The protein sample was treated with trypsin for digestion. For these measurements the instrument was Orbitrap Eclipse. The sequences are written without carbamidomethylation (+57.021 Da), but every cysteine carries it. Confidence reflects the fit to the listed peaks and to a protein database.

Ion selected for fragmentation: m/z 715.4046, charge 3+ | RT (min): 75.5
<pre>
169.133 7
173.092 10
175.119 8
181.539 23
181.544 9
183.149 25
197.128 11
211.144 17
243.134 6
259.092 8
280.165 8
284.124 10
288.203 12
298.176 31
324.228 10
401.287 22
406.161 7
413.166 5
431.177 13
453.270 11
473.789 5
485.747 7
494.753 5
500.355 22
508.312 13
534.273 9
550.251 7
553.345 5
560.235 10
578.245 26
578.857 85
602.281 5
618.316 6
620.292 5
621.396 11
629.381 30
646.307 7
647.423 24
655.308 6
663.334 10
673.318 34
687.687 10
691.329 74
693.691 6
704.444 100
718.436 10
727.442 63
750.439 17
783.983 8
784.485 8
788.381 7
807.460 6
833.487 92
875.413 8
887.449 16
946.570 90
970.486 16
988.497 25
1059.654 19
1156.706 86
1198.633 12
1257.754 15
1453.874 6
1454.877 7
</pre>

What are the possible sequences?
1) ATEEFLPVTPILEGFVILR: 99%

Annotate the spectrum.
169.133  int. PV-CO
173.092  b2
175.119  y1
183.149  int. LP-CO
197.128  int. PV
211.144  int. LP
243.134  int. LE
259.092  int. EE
280.165  int. PVT-H2O
284.124  b3-H2O
288.203  y2
298.176  int. PVT
324.228  int. PIL
401.287  y3
406.161  int. EEF
413.166  b4-H2O
431.177  b4
453.270  int. PILE
473.789  y8++
500.355  y4
508.312  int. PVTPI
550.251  a5
560.235  b5-H2O
578.245  b5
578.857  y10++
621.396  int. PVTPIL
629.381  y11++
647.423  y5
663.334  a6
673.318  b6-H2O
691.329  b6
704.444  y6
718.436  y13-H2O++
727.442  y13++
783.983  y14++
784.485  y14++ iso1
788.381  b7
833.487  y7
887.449  b8
946.570  y8
970.486  b9-H2O
988.497  b9
1059.654  y9
1156.706  y10
1198.633  b11
1257.754  y11
1453.874  y13
1454.877  y13 iso1